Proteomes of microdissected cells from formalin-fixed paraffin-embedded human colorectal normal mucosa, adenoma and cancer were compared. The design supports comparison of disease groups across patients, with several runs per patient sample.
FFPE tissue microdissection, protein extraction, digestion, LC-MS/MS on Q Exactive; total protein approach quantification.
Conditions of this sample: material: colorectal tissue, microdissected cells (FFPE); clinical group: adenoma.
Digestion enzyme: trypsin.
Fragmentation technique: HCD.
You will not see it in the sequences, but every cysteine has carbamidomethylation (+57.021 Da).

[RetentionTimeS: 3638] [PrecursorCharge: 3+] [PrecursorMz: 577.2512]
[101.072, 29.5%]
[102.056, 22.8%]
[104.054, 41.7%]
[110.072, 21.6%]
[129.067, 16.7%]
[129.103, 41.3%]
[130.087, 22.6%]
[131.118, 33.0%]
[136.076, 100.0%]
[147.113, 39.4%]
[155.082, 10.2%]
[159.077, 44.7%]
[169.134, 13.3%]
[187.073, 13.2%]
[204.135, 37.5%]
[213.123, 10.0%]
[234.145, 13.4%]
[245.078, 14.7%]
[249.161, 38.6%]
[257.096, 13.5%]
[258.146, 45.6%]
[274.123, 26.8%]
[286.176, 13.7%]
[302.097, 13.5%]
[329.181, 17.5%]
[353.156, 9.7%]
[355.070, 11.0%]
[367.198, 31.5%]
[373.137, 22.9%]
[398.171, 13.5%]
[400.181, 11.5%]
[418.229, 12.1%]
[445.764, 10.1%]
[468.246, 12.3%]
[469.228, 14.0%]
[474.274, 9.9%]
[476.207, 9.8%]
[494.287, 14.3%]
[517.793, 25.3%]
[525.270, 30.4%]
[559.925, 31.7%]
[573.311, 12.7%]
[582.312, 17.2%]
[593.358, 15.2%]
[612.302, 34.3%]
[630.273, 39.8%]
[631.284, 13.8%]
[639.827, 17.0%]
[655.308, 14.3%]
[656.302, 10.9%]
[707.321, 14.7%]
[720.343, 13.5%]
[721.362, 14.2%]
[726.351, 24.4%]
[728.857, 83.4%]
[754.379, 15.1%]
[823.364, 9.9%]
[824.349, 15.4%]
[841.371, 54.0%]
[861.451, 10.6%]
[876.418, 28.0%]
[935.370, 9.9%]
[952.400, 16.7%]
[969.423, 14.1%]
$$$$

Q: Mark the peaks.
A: Y immonium at 136.076 | y8 at 841.371 | b3 at 258.146 | b2 at 159.077 | M immonium at 104.054 | y1-H2O at 129.103 | b7 at 630.273 | y1 at 147.113 | y2 at 204.135 | y6 at 612.302 | y3 at 367.198 | y5 at 525.270 | Q immonium at 101.072 | y7 at 726.351 | int(AGED) at 373.137 | E immonium at 102.056 | y1-NH3 at 130.087 | b4 at 329.181 | y9-NH3 at 952.400 | int(AG) at 129.067 | y8-NH3 at 824.349 | int(ED) at 245.078 | y9 at 969.423 | int(GED) at 302.097 | int(GE) at 187.073 | y4 at 468.246 | y8-H2O at 823.364 | y9-H2O²⁺ at 476.207

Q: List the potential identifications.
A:
1. TGVAGEDMQDNSGTYGK: very high, 99%

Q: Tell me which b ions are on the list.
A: b2, b3, b4 and b7.